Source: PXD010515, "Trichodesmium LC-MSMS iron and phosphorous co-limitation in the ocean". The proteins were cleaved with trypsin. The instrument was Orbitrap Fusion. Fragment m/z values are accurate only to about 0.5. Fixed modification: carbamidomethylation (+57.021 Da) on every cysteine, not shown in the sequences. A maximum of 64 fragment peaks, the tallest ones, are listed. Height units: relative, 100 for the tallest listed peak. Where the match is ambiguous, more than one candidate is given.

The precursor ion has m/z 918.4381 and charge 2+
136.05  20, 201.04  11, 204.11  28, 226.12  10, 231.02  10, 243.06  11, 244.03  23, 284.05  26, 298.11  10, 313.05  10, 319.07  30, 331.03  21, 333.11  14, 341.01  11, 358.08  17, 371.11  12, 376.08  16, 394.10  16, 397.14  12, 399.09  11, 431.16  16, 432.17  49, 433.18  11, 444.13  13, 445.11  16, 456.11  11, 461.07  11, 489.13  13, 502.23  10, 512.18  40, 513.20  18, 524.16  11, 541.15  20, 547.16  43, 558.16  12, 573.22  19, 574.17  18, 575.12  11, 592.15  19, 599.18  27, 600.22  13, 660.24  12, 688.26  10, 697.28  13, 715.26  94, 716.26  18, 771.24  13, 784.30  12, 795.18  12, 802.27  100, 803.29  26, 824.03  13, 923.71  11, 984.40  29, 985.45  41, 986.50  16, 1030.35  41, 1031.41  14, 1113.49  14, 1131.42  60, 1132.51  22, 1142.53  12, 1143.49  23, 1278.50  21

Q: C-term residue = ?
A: Lysine, written K.

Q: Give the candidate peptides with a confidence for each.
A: {"ISDQNFTLDSPADLDGK": "99%"}

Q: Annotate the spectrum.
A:
201.04 → b2
204.11 → y2
298.11 → b3-H2O
319.07 → y3
432.17 → y4
433.18 → y4 13C
444.13 → b4
541.15 → b5-NH3
547.16 → y5
558.16 → b5
688.26 → b6-NH3
697.28 → y7-H2O or y13 2+
715.26 → y7
716.26 → y7 13C
784.30 → y8-H2O
802.27 → y8
803.29 → y8 13C
1030.35 → y10
1031.41 → y10 13C
1113.49 → y11-H2O
1131.42 → y11
1132.51 → y11 13C
1278.50 → y12

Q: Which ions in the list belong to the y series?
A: y2, y3, y4, y5, y7, y8, y10, y11 and y12.

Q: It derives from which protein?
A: Tyrosine--tRNA ligase (tyrS, Q119C0), residues 374 to 390.

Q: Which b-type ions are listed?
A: b2, b4 and b5.